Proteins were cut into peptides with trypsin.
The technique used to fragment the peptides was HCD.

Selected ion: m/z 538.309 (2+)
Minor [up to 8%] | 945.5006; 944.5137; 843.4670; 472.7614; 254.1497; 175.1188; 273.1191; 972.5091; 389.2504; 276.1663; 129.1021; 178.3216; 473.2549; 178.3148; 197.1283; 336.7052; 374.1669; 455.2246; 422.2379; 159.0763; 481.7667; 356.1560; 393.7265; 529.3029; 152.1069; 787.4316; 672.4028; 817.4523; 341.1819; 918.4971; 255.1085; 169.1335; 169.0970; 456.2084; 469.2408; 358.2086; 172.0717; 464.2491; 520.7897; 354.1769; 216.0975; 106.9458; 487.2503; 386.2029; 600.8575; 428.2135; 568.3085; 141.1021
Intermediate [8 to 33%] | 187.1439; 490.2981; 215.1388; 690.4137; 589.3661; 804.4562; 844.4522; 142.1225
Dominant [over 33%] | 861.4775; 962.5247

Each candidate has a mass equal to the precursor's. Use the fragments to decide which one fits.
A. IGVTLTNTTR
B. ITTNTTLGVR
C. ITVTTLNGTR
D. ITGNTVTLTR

D, ITGNTVTLTR. Compare the matched b and y ions: 4 for A, 5 for B, 6 for C and 13 for D.

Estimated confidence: fairly confident
Not ruled out: ITGNTVTITR (doubtful)
What each peak is for the first candidate:
175.1188 → y1+
276.1663 → y2+
389.2504 → y3+
490.2981 → y4+
589.3661 → y5+
690.4137 → y6+
804.4562 → y7+
861.4775 → y8+
962.5247 → y9+
481.7667 → y9++
215.1388 → b2+
386.2029 → b4+
487.2503 → b5+
672.4028 → y6-H2O+
336.7052 → y6-H2O++
787.4316 → y7-NH3+
393.7265 → y7-H2O++
843.4670 → y8-H2O+
844.4522 → y8-NH3+
422.2379 → y8-H2O++
944.5137 → y9-H2O+
945.5006 → y9-NH3+
472.7614 → y9-H2O++
473.2549 → y9-NH3++
197.1283 → b2-H2O+
254.1497 → b3-H2O+
469.2408 → b5-H2O+
568.3085 → b6-H2O+
187.1439 → a2+
358.2086 → a4+
529.3029 → p-H2O++
159.0763 → int TG
172.0717 → int GN
216.0975 → int NT
255.1085 → int TGN-H2O
273.1191 → int TGN
374.1669 → int TGNT